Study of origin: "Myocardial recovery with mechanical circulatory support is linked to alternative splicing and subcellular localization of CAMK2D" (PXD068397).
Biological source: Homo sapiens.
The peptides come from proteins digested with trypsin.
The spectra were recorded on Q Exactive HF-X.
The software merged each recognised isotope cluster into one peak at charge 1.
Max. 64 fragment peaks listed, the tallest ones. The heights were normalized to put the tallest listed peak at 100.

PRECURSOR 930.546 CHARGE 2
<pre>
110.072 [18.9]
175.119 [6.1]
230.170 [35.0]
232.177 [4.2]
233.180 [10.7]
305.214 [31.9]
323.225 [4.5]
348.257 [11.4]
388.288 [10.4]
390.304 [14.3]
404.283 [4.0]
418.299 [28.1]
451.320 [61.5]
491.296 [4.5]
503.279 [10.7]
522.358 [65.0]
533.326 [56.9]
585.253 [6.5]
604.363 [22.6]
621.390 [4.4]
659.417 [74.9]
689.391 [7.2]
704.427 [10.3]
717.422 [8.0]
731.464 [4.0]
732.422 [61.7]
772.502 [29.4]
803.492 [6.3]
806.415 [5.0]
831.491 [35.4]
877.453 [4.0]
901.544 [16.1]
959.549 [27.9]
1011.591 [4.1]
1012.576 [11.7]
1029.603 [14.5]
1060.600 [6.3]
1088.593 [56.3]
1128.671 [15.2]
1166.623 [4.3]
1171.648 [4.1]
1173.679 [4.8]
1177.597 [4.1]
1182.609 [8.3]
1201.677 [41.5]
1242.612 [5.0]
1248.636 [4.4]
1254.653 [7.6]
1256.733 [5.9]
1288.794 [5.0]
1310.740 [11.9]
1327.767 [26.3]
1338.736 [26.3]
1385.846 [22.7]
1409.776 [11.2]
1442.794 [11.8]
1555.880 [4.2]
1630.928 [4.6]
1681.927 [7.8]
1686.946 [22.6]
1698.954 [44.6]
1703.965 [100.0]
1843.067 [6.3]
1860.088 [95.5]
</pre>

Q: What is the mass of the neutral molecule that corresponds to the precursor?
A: 1859.077 Da [(m/z − 1.00728) × 2].

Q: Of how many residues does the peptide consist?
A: 11 residues long.

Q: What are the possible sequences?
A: [TMTpro]-LDAQVQELHAK[TMTpro] (99%)

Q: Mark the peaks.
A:
110.072 → H immonium
305.214 → whole tag
390.304 → a1
418.299 → b1
451.320 → y1
522.358 → y2
533.326 → b2
604.363 → b3
659.417 → y3
704.427 → a4
732.422 → b4
772.502 → y4
803.492 → a5
831.491 → b5
901.544 → y5
959.549 → b6
1011.591 → y6-18
1012.576 → y6-17
1029.603 → y6
1060.600 → a7
1088.593 → b7
1128.671 → y7
1173.679 → a8
1201.677 → b8
1256.733 → y8
1310.740 → y9-17
1327.767 → y9
1338.736 → b9
1409.776 → b10
1442.794 → y10
1860.088 → precursor